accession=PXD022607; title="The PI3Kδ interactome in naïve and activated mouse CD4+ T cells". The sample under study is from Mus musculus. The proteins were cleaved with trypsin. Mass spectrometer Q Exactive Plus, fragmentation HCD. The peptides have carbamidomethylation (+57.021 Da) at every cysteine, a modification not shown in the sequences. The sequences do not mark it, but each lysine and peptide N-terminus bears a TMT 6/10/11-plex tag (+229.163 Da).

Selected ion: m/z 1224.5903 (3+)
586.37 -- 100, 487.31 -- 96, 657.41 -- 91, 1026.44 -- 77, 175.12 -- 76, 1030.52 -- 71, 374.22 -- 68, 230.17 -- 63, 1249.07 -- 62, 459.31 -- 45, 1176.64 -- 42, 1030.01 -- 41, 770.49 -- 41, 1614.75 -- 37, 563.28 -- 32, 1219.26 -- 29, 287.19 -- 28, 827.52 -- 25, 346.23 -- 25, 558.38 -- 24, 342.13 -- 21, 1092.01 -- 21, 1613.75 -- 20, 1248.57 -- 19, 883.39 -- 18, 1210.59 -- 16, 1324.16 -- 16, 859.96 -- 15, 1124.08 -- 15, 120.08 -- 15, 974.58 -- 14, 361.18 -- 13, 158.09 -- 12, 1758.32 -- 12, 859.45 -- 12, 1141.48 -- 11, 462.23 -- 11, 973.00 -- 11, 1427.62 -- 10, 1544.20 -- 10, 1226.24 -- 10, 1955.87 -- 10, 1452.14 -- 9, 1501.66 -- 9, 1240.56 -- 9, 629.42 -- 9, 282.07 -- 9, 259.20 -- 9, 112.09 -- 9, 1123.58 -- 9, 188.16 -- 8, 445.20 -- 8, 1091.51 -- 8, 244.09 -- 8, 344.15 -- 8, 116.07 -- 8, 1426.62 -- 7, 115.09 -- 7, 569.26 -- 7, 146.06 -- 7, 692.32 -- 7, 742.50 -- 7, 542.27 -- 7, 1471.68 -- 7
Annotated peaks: 175.12: y1 +R | 361.18: y3 +GE | 462.23: y4 +T | 563.28: y5 +T | 692.32: y6 +E | 1026.44: y9 +GYN | 1613.75: y14 | 1091.51: y19++ | 1248.57: y22++ +GQE | 287.19: b1 +G | 374.22: b2 +S | 487.31: b3 +L | 586.37: b4 +V | 657.41: b5 +A | 770.49: b6 +L | 827.52: b7 +G | 974.58: b8 +F | 1176.64: b10 +SD | 859.45: b15++ | 1030.01: b18++ +PED | 158.09: y1-NH3 | 344.15: y3-NH3 | 445.20: y4-NH3 | 1426.62: y12-NH3 | 259.20: a1 | 346.23: a2 | 459.31: a3 | 558.38: a4 | 629.42: a5 | 742.50: a6 | 244.09: NE internal | 342.13: PED internal | 112.09: Imm-R-NH3 | 120.08: Imm-F | 230.17: whole tag | 859.96: b15++ isotope | 1030.52: b18++ isotope | 1427.62: y12-NH3 isotope | 1614.75: y14 isotope
Peptide call: GSLVALGFSDGQEARPEDIGW[+3.9949]LNGYNETTGER (85%) or something unlisted (15%)
Modifications: oxidation to kynurenine on W21; Monoisotopic mass: 3670.7702 Da; Precursor error: -5.8 ppm; Bonds covered: 18 of 31; Protein: Phosphatidylinositol 3-kinase regulatory subunit alpha (Pik3r1, P26450); Position in protein: 35-66; Protein's organism: Mus musculus